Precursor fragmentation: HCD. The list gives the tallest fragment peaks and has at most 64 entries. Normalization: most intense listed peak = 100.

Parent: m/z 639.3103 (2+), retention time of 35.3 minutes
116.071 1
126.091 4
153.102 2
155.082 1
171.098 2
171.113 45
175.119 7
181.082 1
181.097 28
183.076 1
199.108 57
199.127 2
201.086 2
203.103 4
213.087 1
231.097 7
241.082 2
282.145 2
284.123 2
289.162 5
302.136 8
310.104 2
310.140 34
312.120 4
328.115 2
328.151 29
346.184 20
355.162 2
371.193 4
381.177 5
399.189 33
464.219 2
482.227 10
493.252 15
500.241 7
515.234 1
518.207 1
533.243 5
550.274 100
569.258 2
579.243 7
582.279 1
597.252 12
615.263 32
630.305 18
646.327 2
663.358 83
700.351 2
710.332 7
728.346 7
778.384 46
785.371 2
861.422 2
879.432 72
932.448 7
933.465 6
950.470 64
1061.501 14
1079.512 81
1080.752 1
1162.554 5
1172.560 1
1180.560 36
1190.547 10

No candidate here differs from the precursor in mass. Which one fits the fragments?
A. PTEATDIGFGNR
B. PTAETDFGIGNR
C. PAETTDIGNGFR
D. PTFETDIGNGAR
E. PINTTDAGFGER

Candidate A.

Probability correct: 99%
Peak annotations: 171.113 a2, 175.119 y1, 181.097 b2-H2O, 183.076 internal EA-H2O, 199.108 b2, 201.086 internal EA, 203.103 internal TE-CO, 213.087 internal TE-H2O, 231.097 internal TE, 284.123 internal TEA-H2O, 289.162 y2, 302.136 internal TEA, 310.140 b3-H2O, 328.151 b3, 346.184 y3, 371.193 a4, 381.177 b4-H2O, 399.189 b4, 482.227 b5-H2O, 493.252 y4, 500.241 b5, 533.243 y5-NH3, 550.274 y5, 597.252 b6-H2O, 615.263 b6, 630.305 precursor-H2O 2+, 646.327 y6-NH3, 663.358 y6, 700.351 a7, 710.332 b7-H2O, 728.346 b7, 778.384 y7, 785.371 b8, 861.422 y8-H2O, 879.432 y8, 950.470 y9, 1061.501 y10-H2O, 1079.512 y10, 1162.554 y11-H2O, 1180.560 y11